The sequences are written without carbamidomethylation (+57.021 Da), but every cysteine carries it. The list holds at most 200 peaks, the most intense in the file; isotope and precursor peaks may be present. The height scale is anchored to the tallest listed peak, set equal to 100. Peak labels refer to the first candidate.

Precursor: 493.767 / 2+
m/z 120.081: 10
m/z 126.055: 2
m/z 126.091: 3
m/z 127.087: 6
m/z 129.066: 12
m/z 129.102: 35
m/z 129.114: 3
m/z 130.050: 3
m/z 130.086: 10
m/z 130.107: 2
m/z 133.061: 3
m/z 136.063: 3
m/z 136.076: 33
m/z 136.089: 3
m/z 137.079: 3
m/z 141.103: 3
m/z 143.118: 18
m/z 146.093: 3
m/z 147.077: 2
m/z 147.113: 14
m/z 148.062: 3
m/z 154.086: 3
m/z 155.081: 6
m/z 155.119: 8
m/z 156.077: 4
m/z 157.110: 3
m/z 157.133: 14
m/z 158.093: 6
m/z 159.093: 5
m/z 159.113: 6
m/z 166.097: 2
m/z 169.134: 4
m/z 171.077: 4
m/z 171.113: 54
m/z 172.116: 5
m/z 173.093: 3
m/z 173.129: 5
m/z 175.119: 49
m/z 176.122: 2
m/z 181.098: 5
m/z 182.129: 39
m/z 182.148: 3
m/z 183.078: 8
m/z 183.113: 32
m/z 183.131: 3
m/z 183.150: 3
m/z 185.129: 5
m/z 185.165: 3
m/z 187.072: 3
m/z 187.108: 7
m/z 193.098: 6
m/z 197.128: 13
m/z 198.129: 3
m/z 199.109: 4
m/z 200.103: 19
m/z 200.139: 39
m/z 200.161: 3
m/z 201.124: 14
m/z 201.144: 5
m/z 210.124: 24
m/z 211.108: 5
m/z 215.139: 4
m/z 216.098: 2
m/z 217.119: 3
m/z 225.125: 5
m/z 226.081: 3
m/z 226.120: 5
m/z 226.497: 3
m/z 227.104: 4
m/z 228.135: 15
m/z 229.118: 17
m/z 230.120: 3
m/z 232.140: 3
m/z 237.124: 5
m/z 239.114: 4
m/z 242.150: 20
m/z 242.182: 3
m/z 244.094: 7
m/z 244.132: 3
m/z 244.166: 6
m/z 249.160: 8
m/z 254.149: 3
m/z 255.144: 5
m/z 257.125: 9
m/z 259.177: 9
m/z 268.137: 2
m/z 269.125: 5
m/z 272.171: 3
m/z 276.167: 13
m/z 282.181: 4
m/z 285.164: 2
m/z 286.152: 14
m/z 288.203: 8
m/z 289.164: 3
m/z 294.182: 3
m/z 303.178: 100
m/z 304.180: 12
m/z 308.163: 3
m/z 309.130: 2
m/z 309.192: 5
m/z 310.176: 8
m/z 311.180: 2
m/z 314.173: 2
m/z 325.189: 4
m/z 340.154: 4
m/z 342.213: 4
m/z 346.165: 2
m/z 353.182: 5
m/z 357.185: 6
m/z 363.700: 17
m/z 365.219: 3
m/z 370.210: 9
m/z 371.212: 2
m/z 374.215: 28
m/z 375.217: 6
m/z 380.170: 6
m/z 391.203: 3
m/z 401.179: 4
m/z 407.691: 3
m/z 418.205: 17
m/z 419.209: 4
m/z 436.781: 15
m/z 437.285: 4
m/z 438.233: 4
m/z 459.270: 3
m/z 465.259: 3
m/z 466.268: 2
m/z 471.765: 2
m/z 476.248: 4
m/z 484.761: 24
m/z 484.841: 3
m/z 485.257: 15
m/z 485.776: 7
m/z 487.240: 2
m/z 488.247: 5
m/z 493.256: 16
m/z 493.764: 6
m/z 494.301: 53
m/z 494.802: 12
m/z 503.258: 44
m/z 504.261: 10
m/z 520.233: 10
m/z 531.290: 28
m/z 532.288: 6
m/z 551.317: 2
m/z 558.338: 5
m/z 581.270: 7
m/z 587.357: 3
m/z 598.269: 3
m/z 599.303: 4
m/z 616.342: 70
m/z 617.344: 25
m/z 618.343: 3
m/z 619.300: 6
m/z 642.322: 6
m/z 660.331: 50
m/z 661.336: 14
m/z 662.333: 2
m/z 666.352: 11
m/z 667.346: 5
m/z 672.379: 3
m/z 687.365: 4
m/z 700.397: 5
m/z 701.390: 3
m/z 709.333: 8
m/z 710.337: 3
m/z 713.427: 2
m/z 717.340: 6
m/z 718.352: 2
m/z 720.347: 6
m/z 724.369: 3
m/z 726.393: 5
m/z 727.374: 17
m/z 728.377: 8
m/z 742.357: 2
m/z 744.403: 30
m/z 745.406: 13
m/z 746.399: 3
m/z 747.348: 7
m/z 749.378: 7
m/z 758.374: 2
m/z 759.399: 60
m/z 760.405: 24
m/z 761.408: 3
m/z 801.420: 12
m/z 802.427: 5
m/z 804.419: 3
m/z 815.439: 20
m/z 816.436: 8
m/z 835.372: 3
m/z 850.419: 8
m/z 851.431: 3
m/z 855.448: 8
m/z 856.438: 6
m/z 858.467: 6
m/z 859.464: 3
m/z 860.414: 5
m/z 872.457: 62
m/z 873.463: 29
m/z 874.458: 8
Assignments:
  129.114 imm. R
  157.110 y(1)-H2O
  158.093 y(1)-NH3
  175.119 y(1)
  176.122 y(1) M+1
  200.139 a(2)
  201.144 a(2) M+1
  210.124 b(2)-H2O
  211.108 b(2)-NH3
  228.135 b(2)
  286.152 y(2)-NH3
  303.178 y(2)
  304.180 y(2) M+1
  309.192 b(3)-H2O
  310.176 b(3)-NH3
  311.180 b(3)-NH3 M+1
  401.179 y(3)-NH3
  418.205 y(3)
  419.209 y(3) M+1
  438.233 b(4)-H2O
  484.761 p-H2O(2+)
  493.764 p(2+)
  531.290 y(4)
  551.317 b(5)-H2O
  642.322 y(5)-H2O
  660.331 y(5)
  661.336 y(5) M+1
  662.333 y(5) M+2
  666.352 b(6)-H2O
  759.399 y(6)
  760.405 y(6) M+1
  761.408 y(6) M+2
  858.467 y(7)
  859.464 y(7) M+1
Peptide: QVVEIDQR 99%
Elemental formula: C41H71N13O15
Calculated monoisotopic mass: 985.5193 Da

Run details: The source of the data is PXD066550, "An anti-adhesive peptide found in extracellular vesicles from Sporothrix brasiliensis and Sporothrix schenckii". Biological source: Sporothrix sp. Protein cleavage by trypsin. Which instrument and fragmentation? Orbitrap Exploris 480 and HCD.